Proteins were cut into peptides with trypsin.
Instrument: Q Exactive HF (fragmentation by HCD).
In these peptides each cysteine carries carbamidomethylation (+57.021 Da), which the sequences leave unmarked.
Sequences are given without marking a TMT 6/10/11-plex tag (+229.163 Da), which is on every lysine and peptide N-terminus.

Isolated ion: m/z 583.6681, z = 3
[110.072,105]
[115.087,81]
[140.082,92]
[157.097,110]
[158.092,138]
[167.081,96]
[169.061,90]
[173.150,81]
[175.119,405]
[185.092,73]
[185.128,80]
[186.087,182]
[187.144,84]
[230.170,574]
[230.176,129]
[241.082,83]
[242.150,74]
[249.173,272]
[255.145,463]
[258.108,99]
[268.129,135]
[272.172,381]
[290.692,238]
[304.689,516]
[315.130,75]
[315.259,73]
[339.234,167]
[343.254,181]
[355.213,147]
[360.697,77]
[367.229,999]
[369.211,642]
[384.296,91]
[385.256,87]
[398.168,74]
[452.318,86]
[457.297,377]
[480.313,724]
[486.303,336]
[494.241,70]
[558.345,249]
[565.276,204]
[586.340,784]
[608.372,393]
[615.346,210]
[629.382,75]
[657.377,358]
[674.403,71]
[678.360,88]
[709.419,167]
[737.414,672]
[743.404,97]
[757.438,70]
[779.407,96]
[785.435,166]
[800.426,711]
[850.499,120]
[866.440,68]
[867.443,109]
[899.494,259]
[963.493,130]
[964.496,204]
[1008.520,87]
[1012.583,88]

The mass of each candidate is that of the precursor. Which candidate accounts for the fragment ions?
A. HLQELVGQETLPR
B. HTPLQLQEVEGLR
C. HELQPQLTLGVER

It is A, HLQELVGQETLPR. Totals of matched b and y ions: 16 for A, 2 for B and 5 for C.

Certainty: confident
Matched peaks: 110.072 (Imm-H) | 157.097 (int. VG) | 158.092 (y1-NH3+) | 175.119 (y1+) | 186.087 (int. GQ) | 230.170 (whole tag) | 242.150 (int. LQ) | 255.145 (y2-NH3+) | 258.108 (int. QE) | 272.172 (y2+) | 304.689 (b3++) | 315.130 (int. GQE) | 339.234 (a1+) | 360.697 (b4-NH3++) | 367.229 (b1+) | 369.211 (b4++) | 385.256 (y3+) | 452.318 (a2+) | 480.313 (b2+) | 486.303 (y4+) | 608.372 (b3+) | 615.346 (y5+) | 709.419 (a4+) | 737.414 (b4+) | 743.404 (y6+) | 800.426 (y7+) | 850.499 (b5+) | 899.494 (y8+) | 1012.583 (y9+)